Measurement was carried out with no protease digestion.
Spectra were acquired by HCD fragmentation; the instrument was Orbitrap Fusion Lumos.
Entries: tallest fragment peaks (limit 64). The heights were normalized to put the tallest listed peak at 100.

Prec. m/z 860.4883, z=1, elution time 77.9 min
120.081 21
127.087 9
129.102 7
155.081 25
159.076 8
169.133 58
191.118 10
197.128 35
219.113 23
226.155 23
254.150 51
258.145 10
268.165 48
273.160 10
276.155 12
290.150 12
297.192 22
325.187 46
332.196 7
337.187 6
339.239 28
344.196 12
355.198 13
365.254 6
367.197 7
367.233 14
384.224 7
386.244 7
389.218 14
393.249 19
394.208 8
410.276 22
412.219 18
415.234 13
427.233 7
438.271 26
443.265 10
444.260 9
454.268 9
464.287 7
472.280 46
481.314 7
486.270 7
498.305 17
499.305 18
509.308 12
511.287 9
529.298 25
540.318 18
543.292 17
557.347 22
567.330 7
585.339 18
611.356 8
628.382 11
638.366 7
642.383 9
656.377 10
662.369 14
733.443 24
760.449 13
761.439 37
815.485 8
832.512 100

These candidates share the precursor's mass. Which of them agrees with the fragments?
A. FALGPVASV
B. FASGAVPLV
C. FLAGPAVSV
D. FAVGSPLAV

Best fit: A

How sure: firm
Fragment annotation:
imm F	120.081
a(2)+	191.118
b(2)+	219.113
y(3)-H2O+	258.145
y(3)+	276.155
b(3)+	332.196
b(4)+	389.218
y(5)-H2O+	454.268
y(5)+	472.280
b(5)+	486.270
y(6)-H2O+	511.287
y(6)+	529.298
a(6)+	557.347
b(6)-H2O+	567.330
b(6)+	585.339
a(7)+	628.382
b(7)-H2O+	638.366
y(7)+	642.383
b(7)+	656.377